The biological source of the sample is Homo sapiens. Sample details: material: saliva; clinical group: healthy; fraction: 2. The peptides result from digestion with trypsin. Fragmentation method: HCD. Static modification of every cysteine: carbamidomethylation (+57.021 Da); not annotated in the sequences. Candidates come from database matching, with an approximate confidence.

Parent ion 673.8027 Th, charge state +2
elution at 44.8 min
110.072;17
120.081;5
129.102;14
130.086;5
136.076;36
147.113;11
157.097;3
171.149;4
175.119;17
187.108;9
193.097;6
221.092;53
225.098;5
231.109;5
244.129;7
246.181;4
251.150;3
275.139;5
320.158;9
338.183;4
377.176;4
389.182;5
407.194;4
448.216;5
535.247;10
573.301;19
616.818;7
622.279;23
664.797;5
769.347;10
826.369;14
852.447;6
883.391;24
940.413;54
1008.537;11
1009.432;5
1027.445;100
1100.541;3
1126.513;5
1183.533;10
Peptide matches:
- YGVSGGGFSSASN(deam)R	firm, 99%
Chemical formula: C56H83N17O22; Theoretical neutral mass: 1345.5899 Da; Precursor error: +0.7 ppm; Share of listed intensity explained: 80%; Cleavages seen: 12 of 13; Residues whose order the peaks leave open: S12-N13
Annotation: [(175.119, "y(1)"), (377.176, "y(3)"), (448.216, "y(4)"), (535.247, "y(5)"), (622.279, "y(6)"), (769.347, "y(7)"), (826.369, "y(8)"), (883.391, "y(9)"), (940.413, "y(10)"), (1027.445, "y(11)"), (1126.513, "y(12)"), (1183.533, "y(13)"), (221.092, "b(2)"), (320.158, "b(3)"), (407.194, "b(4)"), (1009.432, "y(11)-H2O"), (389.182, "b(4)-H2O"), (193.097, "a(2)"), (664.797, "precursor-H2O^2"), (129.102, "int GV-CO"), (157.097, "int GV"), (187.108, "int VS"), (244.129, "int GVS"), (120.081, "immonium F"), (136.076, "immonium Y")]